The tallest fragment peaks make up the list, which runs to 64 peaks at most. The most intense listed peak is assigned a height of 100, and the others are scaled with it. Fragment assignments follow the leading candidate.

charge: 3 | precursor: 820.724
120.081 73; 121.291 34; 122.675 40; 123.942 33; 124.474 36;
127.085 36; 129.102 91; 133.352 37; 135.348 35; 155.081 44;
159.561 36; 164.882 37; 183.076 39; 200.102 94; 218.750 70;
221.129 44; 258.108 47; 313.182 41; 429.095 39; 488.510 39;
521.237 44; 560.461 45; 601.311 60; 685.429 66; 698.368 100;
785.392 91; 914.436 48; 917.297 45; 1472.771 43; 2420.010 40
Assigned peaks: 601.31 (y5), 698.37 (y6 +P), 785.39 (y7 +S), 914.44 (y8 +E), 200.10 (b2 +AQ), 183.08 (b2-17), 258.11 (GAE internal), 120.08 (imm(F))
Putative peptide: AQFFLGPGAEPSSQEESPPMTPR
Certainty: 0.60
Could also be: n/a
Measured neutral mass: 2459.150 Da

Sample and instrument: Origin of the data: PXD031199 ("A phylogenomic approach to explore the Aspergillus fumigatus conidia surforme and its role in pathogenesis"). Sample details: material: conidial surface peptides (trypsin shaving); medium: potato dextrose agar. Digest: trypsin. Data were collected on Q Exactive HF.